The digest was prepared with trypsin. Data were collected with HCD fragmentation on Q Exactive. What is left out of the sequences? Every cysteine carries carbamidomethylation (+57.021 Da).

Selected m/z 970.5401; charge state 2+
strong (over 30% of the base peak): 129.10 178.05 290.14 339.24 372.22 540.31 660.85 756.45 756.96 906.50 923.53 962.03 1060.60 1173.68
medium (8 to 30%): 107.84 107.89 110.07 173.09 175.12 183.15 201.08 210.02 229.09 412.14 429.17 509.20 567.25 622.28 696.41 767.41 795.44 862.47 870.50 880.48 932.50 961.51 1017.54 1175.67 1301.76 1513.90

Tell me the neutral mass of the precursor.
The value is 1939.066 Da, the product of (m/z − 1.00728) and 2.

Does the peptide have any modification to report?
Nope.

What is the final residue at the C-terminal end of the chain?
It is lysine (K).

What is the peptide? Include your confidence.
AENNPLKIHNLRPAPGAK
Estimated probability: 0.99

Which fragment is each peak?
110.07 -> imm. H, 129.10 -> y1-H2O, 173.09 -> a2, 201.08 -> b2, 229.09 -> int. NN, 339.24 -> int. PLK, 372.22 -> y4, 412.14 -> b4-NH3, 429.17 -> b4, 509.20 -> b5-NH3, 540.31 -> y6, 622.28 -> b6-NH3, 696.41 -> y7, 756.45 -> y14 2+, 756.96 -> y14 2+ isotope, 767.41 -> b7, 862.47 -> b8-H2O, 870.50 -> y16 2+, 880.48 -> b8, 906.50 -> y9-NH3, 923.53 -> y9, 961.51 -> parent-H2O 2+, 962.03 -> parent-NH3 2+, 1017.54 -> b9, 1060.60 -> y10, 1173.68 -> y11, 1301.76 -> y12

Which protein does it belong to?
Large ribosomal subunit protein uL15 (rplO, P46787), residues 2 to 19.

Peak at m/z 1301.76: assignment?
m/z 1301.76, ion y12, the last 12 residues (KIHNLRPAPGAK), charge 1+.